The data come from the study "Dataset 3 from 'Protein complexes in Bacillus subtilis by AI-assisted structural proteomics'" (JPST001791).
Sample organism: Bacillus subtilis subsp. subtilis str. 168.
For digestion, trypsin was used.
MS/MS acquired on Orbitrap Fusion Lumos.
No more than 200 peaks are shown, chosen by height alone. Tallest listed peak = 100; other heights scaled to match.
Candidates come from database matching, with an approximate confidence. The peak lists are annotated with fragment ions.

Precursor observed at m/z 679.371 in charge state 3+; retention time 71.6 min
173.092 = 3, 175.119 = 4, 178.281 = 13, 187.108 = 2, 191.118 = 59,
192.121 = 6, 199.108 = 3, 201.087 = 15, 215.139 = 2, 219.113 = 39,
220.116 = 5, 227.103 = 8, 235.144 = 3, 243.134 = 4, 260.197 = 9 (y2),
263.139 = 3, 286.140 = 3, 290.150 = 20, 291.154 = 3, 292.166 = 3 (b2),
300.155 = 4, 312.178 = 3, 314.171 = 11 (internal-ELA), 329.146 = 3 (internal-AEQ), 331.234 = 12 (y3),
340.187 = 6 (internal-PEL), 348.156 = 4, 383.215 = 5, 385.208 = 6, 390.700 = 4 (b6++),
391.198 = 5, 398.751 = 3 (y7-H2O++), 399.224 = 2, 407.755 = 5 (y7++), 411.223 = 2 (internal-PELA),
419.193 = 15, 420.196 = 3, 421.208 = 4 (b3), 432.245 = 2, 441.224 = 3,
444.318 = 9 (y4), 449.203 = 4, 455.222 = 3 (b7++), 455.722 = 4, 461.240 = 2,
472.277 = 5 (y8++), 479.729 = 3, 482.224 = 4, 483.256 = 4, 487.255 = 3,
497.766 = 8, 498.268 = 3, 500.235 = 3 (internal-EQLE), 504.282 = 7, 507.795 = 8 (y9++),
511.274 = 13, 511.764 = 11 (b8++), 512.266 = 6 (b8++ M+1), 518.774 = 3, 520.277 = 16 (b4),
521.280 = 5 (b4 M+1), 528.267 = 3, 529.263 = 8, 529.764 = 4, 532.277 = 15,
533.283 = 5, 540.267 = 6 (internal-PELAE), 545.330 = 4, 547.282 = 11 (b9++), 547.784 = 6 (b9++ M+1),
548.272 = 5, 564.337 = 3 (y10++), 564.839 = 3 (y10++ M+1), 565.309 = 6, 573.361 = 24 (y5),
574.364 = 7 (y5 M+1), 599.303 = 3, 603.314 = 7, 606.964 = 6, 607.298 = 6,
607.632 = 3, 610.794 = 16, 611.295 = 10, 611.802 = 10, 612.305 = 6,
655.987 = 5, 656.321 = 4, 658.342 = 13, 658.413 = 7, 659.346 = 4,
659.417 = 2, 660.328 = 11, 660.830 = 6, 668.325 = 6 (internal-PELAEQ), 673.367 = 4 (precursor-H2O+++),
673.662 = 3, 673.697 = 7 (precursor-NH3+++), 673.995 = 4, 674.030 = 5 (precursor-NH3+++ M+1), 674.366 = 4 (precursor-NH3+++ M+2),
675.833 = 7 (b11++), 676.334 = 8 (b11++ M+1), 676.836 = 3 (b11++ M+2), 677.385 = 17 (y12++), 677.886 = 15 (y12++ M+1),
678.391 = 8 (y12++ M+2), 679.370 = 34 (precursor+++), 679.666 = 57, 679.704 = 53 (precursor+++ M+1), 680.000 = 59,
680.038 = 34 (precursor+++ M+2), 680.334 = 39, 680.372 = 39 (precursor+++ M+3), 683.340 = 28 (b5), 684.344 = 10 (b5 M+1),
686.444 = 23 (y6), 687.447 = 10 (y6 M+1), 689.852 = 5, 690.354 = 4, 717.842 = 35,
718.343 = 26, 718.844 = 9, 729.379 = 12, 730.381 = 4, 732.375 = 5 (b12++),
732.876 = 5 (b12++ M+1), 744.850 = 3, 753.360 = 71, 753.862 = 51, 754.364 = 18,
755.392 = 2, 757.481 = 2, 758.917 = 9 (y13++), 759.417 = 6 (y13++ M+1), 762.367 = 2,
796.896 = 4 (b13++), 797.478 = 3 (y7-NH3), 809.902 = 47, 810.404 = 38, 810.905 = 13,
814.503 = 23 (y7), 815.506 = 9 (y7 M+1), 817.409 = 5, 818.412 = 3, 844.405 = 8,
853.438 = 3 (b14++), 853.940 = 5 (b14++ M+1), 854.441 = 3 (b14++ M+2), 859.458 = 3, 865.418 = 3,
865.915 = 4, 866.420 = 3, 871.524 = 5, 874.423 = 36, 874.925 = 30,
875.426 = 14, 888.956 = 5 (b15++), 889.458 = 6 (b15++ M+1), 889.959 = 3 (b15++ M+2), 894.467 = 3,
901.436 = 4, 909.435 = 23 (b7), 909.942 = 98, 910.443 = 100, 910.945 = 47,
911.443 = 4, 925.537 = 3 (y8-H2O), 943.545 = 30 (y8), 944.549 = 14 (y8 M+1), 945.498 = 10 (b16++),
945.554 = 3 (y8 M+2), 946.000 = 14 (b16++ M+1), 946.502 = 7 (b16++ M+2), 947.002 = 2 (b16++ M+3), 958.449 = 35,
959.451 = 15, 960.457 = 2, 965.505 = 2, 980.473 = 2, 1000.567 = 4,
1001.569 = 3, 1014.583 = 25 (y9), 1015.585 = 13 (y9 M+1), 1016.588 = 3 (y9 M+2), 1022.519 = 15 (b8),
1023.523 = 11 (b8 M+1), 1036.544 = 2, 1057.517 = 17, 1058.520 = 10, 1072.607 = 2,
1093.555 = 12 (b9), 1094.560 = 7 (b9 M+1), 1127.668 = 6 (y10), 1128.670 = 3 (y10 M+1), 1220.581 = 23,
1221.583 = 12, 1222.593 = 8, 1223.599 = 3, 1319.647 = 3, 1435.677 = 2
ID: YKEVYPELAEQLELAIK
Estimated confidence: 99%
Elemental formula: C95H150N20O29
Source protein: Transketolase (tkt, P45694)
Protein's organism: Bacillus subtilis